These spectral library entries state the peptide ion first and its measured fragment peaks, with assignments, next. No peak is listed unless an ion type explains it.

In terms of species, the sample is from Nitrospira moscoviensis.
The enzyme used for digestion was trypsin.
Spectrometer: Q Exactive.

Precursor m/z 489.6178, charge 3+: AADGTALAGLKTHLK
	110.072[29.9] (H immonium)
	115.087[100.0] (a2)
	129.103[91.3] (y1-H2O)
	130.087[17.9] (y1-NH3)
	141.066[8.6] (internal GT-H2O)
	143.082[53.4] (b2)
	147.113[24.9] (y1)
	155.082[3.9] (internal TA-H2O)
	157.134[11.2] (internal AL-CO)
	159.077[6.8] (internal GT)
	173.093[7.0] (internal TA)
	185.129[6.4] (internal AL)
	187.072[5.1] (internal AD)
	230.114[8.1] (a3)
	239.115[5.7] (internal TH)
	251.151[5.4] (internal HL)
	256.093[19.0] (internal DGT-H2O)
	258.109[3.9] (b3)
	260.197[12.1] (y2)
	274.104[17.7] (internal DGT)
	345.141[10.3] (internal ADGT)
	352.197[4.7] (internal THL)
	397.258[9.3] (y3)
	434.274[5.4] (y8²⁺)
	480.294[4.3] (y4-H2O)
	498.305[13.3] (y4)
	526.332[4.6] (y10²⁺)
	626.402[6.6] (y5)
	796.505[26.0] (y7)
	867.543[30.1] (y8)
	980.626[10.2] (y9)
Conf.: 99%

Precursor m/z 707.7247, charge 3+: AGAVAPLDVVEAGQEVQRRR
	158.093[6.5] (y1-NH3)
	175.119[100.0] (y1)
	200.103[97.0] (b3)
	228.135[21.3] (internal GAV)
	244.166[11.2] (y3²⁺)
	268.167[8.1] (internal VAP)
	271.177[48.3] (a4)
	282.181[6.4] (internal APL)
	299.172[33.7] (b4)
	326.172[16.4] (internal PLD)
	342.215[16.3] (a5)
	370.210[11.0] (b5)
	425.238[9.5] (internal PLDV)
	550.314[10.4] (y9²⁺)
	614.831[9.6] (y10²⁺)
	664.367[9.8] (y11²⁺)
	713.902[20.6] (y12²⁺)
	762.908[11.7] (y13-NH3²⁺)
	771.413[14.9] (y13²⁺)
	867.469[10.1] (y15-H2O²⁺)
	867.974[30.4] (y15-NH3²⁺)
	876.483[66.2] (y15²⁺)
	903.489[14.5] (y16-NH3²⁺)
	911.997[26.2] (y16²⁺)
Conf.: 99%

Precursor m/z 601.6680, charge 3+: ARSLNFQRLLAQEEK
	129.103[100.0] (y1-H2O)
	130.087[76.1] (y1-NH3)
	147.113[73.2] (y1)
	200.103[9.1] (internal AQ)
	211.119[28.3] (b2-NH3)
	228.147[10.1] (b2)
	258.145[67.9] (y2-H2O)
	276.156[34.3] (y2)
	387.189[18.1] (y3-H2O)
	478.756[11.6] (b8-NH3²⁺)
	487.271[21.9] (b8²⁺)
	535.303[5.9] (b9-NH3²⁺)
	542.305[17.9] (b5)
	543.813[11.8] (b9²⁺)
	549.302[7.1] (y9-NH3²⁺)
	595.666[7.7] (p-H2O³⁺)
	595.996[11.7] (p-NH3³⁺)
	604.291[9.1] (y5)
	635.874[50.3] (b11²⁺)
	661.377[7.6] (a6)
	689.373[11.2] (b6)
	699.903[61.4] (b12²⁺)
	717.383[6.0] (y6)
	755.915[6.9] (b13-NH3²⁺)
	764.424[72.7] (b13²⁺)
	788.430[7.5] (y13²⁺)
	828.945[34.0] (b14²⁺)
	1069.597[7.9] (b9-NH3)
	1182.673[6.0] (b10-NH3)
	1253.712[6.9] (b11-NH3)
Conf.: 99%